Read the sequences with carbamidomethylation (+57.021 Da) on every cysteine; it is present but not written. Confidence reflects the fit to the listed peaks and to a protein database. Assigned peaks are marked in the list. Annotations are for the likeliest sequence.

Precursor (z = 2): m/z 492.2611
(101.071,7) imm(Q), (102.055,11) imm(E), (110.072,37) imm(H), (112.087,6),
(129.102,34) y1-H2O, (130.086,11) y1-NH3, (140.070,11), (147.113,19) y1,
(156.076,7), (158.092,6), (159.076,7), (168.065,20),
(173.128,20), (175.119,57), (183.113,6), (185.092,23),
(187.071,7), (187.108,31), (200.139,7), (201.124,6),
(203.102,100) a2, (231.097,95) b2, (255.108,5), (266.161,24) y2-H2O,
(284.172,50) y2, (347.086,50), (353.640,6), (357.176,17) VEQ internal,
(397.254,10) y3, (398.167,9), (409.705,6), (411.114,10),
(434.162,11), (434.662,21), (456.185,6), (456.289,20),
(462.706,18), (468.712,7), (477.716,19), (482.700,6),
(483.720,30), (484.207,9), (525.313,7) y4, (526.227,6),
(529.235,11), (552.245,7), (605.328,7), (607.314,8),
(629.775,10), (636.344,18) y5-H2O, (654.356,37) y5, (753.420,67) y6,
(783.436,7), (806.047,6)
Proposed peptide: TEVEQIHK, 0.50; or TEVEQLHK, 0.50
Measured neutral mass: 982.508 Da

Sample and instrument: Cleaved with trypsin. MS used: Q Exactive.